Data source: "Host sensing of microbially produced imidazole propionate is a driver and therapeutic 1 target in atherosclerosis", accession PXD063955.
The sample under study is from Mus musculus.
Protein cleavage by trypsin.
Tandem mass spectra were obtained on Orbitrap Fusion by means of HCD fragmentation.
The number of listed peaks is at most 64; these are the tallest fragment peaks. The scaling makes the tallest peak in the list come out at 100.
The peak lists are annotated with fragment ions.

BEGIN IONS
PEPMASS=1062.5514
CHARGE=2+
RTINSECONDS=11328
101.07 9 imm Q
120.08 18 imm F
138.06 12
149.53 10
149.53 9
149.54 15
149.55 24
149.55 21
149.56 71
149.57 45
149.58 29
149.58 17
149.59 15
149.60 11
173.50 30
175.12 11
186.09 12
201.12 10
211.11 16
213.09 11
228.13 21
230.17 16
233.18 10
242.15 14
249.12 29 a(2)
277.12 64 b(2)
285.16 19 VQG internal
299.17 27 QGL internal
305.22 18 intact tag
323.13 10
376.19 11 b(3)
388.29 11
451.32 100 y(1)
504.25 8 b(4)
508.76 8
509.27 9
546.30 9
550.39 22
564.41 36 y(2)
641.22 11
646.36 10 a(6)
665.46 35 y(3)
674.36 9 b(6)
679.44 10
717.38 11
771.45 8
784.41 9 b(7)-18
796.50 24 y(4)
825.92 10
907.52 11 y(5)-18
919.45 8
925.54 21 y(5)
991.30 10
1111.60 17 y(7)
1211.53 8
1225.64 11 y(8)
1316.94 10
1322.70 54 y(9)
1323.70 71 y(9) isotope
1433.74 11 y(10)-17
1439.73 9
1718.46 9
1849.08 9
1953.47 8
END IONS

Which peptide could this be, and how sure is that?
#1 FEVQGLQPNGEEMTLK[TMTpro]	near certain, 99%